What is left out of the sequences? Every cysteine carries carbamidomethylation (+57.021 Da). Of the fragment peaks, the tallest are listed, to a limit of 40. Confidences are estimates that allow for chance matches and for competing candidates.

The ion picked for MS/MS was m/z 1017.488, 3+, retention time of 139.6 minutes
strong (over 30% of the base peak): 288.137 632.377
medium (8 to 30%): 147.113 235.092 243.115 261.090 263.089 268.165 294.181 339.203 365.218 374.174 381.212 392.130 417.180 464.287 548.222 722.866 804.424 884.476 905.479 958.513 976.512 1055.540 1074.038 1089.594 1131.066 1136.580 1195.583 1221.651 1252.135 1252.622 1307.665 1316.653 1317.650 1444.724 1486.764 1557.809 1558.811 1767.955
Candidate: GVMMELEDCAFPLLHSMIATGDPAVAFK
Assignment confidence: firm
PTMs: only the fixed ones
Chemical formula: C135H212N32O40S4
Monoisotopic mass: 3049.4421 Da
Matched intensity: 77%
Bond coverage: 19 of 27
Residues whose order the peaks leave open: G1-M3, D8-F11, P12-L13, S16-M17, G21-D22
Peak labels:
y6+: 632.377
b3+: 288.137
y3+: 365.218
y13+: 1307.665
y10+: 976.512
y17++: 884.476
y14+: 1444.724
int MME: 392.130
y2+: 294.181
y24++: 1316.653
y17+: 1767.955
int ME: 261.090
y11+: 1089.594
y9+: 905.479
y15+ iso1: 1558.811
int MM: 263.089
y22++: 1195.583
y21++: 1131.066
y15+: 1557.809
int PAVA: 339.203
y8+: 804.424
y4+: 464.287
b5+: 548.222
int MM-CO: 235.092
y1+: 147.113
y5++: 268.165
int MEL: 374.174
y14++: 722.866

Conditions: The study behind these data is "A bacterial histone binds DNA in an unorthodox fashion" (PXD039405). Experimental condition: organism: Bdellovibrio bacteriovorus; material: cells; extract: whole cell extract; method: Q Exactive, HCD, 120 min gradient. The digesting enzyme was trypsin. Fragmentation was done with HCD.